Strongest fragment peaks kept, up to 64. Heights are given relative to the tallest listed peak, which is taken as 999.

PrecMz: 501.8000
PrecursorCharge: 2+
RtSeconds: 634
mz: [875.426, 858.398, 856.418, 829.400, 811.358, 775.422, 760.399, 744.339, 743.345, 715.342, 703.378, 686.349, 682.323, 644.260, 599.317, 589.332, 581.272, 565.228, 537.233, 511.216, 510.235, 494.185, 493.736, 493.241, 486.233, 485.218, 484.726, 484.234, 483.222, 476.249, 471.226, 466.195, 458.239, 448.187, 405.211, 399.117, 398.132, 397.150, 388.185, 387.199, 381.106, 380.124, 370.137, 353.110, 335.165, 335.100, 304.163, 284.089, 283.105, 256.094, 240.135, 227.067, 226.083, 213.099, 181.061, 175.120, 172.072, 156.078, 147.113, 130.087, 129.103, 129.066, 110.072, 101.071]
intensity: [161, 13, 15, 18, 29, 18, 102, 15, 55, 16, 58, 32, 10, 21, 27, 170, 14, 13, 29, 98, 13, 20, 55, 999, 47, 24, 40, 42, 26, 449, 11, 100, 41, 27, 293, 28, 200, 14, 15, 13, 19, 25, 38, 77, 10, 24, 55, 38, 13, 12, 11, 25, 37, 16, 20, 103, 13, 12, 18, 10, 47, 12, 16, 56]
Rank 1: unassigned

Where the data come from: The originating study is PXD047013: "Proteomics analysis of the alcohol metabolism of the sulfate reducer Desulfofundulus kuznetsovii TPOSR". The origin of the sample is Desulfofundulus sp. TPOSR. Conditions of this sample: strain: TPOSR (DSM 110707); genome: GCF_011393055.1; material: cells; treatment: lactate (20 mM) as electron donor; time: mid-exponential phase. The protease used was trypsin. MS2 spectra: HCD, acquired on Orbitrap Exploris 480.